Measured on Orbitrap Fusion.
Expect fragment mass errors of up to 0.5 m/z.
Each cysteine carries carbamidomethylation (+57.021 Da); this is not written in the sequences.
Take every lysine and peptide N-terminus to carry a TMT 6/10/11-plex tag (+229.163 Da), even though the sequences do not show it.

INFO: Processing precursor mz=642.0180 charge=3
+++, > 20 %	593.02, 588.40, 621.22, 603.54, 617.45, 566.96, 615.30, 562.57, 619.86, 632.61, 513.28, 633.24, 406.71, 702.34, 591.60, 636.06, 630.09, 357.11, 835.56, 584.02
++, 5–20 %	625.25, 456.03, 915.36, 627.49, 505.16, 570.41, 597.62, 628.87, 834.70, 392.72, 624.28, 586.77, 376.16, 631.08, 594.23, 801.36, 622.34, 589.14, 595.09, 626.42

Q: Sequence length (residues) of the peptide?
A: Residues: 13.

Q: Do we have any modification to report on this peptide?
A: Yes. The peptide carries the following: phosphorylation on S3.

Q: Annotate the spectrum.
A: 588.40: y5, 702.34: y6, 801.36: y7, 915.36: y8, 562.57: b6^2+, 627.49: b2-NH3, 513.28: b6-H3PO4^2+, 619.86: b8-H3PO4^2+, 406.71: b4-H3PO4^2+ or b3^2+, 636.06: p-H2O^3+

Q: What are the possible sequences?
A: KGS(ph)VVNVNPTNTR - confident, 99%

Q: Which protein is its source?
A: Misshapen-like kinase 1 (MINK1, Q8N4C8), residues 991 to 1003; number of other genes with the same peptide: 1.